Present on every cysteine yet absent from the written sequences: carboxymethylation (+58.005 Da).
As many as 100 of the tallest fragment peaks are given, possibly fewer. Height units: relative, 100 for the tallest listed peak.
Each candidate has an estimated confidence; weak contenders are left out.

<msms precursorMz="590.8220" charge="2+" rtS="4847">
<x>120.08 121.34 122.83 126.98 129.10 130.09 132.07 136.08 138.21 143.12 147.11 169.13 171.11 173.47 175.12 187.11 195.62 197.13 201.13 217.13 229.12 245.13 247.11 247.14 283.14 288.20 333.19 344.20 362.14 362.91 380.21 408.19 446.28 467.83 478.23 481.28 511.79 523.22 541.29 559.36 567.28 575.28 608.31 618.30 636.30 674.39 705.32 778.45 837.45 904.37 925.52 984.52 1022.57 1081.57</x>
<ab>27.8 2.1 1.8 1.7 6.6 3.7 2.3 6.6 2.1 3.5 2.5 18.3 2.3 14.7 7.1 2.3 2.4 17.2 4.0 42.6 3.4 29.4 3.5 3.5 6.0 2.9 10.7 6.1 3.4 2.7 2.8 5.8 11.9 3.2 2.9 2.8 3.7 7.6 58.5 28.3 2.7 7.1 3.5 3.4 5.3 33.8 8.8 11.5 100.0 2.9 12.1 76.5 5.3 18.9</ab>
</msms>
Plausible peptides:
  VPFYDLLSAR	high, 99%
Mods: none
Molecular formula: C56H85N13O15
Precursor error: +0.5 ppm
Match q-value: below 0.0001
Taxon: Mus musculus
Precursor neutral mass: 1179.629 Da
Marked peaks:
| m/z | ion |
|---|---|
| 120.08 | F immonium |
| 136.08 | Y immonium |
| 169.13 | a2 |
| 175.12 | y1 |
| 197.13 | b2 |
| 201.13 | internal-LS |
| 217.13 | internal-PF-CO |
| 229.12 | internal-DL |
| 245.13 | internal-PF |
| 333.19 | y3 |
| 344.20 | b3 |
| 408.19 | internal-PFY |
| 446.28 | y4 |
| 523.22 | internal-PFYD |
| 541.29 | y9^2 |
| 559.36 | y5 |
| 636.30 | internal-PFYDL |
| 674.39 | y6 |
| 837.45 | y7 |
| 984.52 | y8 |
| 1081.57 | y9 |

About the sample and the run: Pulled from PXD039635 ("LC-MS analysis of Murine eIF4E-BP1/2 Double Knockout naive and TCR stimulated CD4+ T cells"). Species: Mus musculus. The protein sample was treated with trypsin for digestion. Instrument = Orbitrap Fusion.